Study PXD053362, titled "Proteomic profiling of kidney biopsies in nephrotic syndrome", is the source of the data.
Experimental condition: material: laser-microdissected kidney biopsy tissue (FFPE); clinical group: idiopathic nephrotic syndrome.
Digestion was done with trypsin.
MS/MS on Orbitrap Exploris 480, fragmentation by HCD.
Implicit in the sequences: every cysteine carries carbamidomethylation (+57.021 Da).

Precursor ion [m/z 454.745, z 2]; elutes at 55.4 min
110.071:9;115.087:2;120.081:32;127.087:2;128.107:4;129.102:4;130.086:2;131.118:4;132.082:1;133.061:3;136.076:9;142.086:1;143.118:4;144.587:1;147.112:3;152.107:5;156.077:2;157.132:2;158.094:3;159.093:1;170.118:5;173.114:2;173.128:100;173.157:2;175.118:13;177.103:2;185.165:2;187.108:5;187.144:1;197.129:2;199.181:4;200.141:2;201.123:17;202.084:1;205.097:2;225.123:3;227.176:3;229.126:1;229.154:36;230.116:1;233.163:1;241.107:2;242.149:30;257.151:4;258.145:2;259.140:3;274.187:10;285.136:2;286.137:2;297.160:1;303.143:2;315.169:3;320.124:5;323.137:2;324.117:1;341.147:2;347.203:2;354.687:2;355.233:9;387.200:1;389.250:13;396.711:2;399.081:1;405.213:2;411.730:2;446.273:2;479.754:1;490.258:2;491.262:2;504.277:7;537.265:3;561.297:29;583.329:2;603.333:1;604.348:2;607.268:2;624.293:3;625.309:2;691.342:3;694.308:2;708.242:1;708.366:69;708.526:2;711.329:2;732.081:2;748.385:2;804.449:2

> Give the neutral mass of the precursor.
907.475 Da, the result of (m/z minus 1.00728) times 2.

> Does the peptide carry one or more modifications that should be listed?
No modification to report.

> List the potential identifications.
1) SIFGDITR: 98%

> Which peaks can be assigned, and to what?
a2+ (173.128), y6+ (708.366), immonium F (120.081), y5+ (561.297), b2+ (201.123), y3+ (389.250), y1+ (175.118), y4+ (504.277), FGD internal (320.124), y6-NH3+ (691.342), y2-NH3+ (259.140), y1-NH3+ (158.094), b4+ (405.213), FG-CO internal (177.103), GDI internal (286.137), y6++ (354.687), FG internal (205.097), b4-H2O+ (387.200)